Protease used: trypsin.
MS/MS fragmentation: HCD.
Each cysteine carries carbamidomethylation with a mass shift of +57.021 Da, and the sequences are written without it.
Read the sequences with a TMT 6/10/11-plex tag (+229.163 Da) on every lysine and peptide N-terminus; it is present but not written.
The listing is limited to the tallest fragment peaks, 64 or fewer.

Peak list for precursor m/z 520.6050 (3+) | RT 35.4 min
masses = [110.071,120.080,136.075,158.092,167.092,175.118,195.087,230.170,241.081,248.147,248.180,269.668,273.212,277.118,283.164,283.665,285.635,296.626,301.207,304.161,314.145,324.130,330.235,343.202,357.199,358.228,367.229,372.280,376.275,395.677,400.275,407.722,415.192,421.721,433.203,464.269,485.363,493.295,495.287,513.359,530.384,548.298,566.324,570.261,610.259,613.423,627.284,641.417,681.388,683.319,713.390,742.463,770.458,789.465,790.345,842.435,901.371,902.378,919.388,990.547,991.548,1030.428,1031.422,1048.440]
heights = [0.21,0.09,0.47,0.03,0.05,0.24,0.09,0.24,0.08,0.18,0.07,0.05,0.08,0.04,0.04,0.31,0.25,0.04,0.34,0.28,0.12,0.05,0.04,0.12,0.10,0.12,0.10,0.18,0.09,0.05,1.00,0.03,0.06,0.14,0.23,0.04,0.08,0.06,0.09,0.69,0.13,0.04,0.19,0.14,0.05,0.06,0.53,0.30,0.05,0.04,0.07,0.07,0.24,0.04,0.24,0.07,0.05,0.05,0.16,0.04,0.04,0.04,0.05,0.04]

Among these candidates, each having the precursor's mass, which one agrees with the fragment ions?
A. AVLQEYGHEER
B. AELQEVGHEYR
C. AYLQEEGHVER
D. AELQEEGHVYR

A fits best. b and y ion matches: 16 for A, 2 for B, 4 for C and 2 for D.

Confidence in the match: 99%
Peak identities:
immonium H	110.071
immonium Y	136.075
y1-NH3	158.092
int GH-CO	167.092
y1	175.118
int GH	195.087
whole tag	230.170
a1	273.212
y4-NH3(2+)	277.118
y4(2+)	285.635
b1	301.207
y2	304.161
y5(2+)	314.145
int GHE	324.130
a2	372.280
y6(2+)	395.677
b2	400.275
y3-H2O	415.192
y3	433.203
a3	485.363
b3	513.359
y4	570.261
y5-NH3	610.259
a4	613.423
y5	627.284
b4	641.417
a5	742.463
b5	770.458
y6	790.345
y7-H2O	901.371
y7-H2O+i	902.378
y7	919.388
b7	990.547
b7+i	991.548
y8-NH3	1030.428